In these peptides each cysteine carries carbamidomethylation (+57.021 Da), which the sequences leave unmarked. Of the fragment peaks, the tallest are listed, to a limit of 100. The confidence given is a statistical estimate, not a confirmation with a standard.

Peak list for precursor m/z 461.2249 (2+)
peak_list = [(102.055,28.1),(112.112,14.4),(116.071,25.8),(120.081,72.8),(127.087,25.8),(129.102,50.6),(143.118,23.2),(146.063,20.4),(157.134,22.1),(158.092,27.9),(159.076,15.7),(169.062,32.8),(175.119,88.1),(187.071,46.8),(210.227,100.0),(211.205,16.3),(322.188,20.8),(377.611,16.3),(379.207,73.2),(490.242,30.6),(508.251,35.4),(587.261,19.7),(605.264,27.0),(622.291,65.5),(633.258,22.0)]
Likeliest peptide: EGLNEGFR (almost certain, 99%)
Modified residues: none
Chemical formula: C39H60N12O14
Calculated monoisotopic mass: 920.4352 Da
Matched intensity: 61%
Cleavages seen: 6 of 7
Source protein: Iron-binding protein IscA (iscA, Q0KCH0)
Location: 81-88
Order not fixed by the main ion series: E1-G2
Peak labels:
175.119,y1
379.207,y3
120.081,immonium F
622.291,y5
187.071,b2
508.251,y4
169.062,b2-H2O
490.242,y4-H2O
102.055,a1
158.092,y1-NH3
605.264,y5-NH3
322.188,y2
159.076,a2

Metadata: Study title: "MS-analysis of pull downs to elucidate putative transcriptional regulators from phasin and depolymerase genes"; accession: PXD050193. Sample organism: Cupriavidus necator H16. The sample: strain: Re2058/pCB113 (derived from H16); material: promoter pull-down eluate from crude protein extract; medium: mineral salts medium with canola oil and urea; treatment: promoter DNA pull-down. Digestion was done with trypsin. Instrument: Q Exactive HF. Fragment peaks have been charge-reduced to 1+ wherever their charge could be determined.